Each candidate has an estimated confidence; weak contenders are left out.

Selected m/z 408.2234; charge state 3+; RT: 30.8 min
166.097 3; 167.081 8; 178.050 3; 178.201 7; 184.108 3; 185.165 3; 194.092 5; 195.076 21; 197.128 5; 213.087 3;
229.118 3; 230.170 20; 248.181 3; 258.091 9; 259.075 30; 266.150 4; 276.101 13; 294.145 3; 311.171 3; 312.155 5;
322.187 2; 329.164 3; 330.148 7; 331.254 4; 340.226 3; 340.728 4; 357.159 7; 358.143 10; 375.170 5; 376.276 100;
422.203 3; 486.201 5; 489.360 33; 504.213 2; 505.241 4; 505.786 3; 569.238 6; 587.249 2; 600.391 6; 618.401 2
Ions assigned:
y1 +K[+229.1629]	376.276
y2 +L	489.360
y3 +E	618.401
b2 +QM[+15.9949]	276.101
b3 +V	375.170
b4 +E	504.213
y3-H2O	600.391
b2-H2O	258.091
b2-NH3	259.075
b3-CH4SO	311.171
b3-H2O	357.159
b3-NH3	358.143
b4-H2O	486.201
b5-H2O	587.249
internal VE	229.118
tag ion	230.170
Suggested sequence: QM[+15.9949]VETELK[+229.1629] (0.99)
Mods: oxidation on M2 and a TMT 6/10/11-plex tag on K8
Chemical formula: C49[13C]4H92N11[15N]O18S
Calculated monoisotopic mass: 1221.6478 Da
Precursor error: +0.5 ppm
Explained intensity: 69%
Bonds covered: 6 of 7
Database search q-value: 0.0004
Species: Mus musculus
Order not fixed by the main ion series: Q1-M2

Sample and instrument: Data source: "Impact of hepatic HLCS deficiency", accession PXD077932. The sample comes from Mus musculus. Conditions of this sample: run type: fraction series; material: liver; genotype: Hlcs floxed; time: 24 h fasted; tmt mix: eGFP-injected control and iCre-injected Hlcs liver knockout; fraction: 13. Enzyme: trypsin. The spectra come from Orbitrap Fusion Lumos, and fragmentation was by HCD.